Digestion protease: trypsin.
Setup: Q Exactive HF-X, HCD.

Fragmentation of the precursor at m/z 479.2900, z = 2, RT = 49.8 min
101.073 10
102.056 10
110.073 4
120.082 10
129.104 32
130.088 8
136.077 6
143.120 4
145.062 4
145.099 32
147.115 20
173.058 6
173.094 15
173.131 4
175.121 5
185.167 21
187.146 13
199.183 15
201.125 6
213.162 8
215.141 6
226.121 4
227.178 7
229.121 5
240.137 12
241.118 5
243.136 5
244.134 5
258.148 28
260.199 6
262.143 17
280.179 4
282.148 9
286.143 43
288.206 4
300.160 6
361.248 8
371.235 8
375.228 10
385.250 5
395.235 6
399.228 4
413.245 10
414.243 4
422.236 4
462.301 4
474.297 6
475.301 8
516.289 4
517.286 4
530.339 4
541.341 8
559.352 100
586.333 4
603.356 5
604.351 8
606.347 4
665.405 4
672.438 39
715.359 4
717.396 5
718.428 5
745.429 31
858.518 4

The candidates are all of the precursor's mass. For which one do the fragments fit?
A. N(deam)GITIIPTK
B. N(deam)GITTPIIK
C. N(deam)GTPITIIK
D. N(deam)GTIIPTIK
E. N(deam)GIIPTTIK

The answer is E. Matches among the b and y ions: 4 for A, 5 for B, 3 for C, 4 for D and 9 for E.

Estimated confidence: 98%
Marked peaks:
  129.104 y1-H2O
  130.088 y1-NH3
  145.062 a2
  147.115 y1
  173.058 b2
  258.148 a3
  260.199 y2
  280.179 y5^2
  282.148 int. PTT-H2O
  286.143 b3
  300.160 int. PTT
  361.248 y3
  371.235 a4
  399.228 b4
  413.245 int. IPTT
  462.301 y4
  541.341 y5-H2O
  559.352 y5
  672.438 y6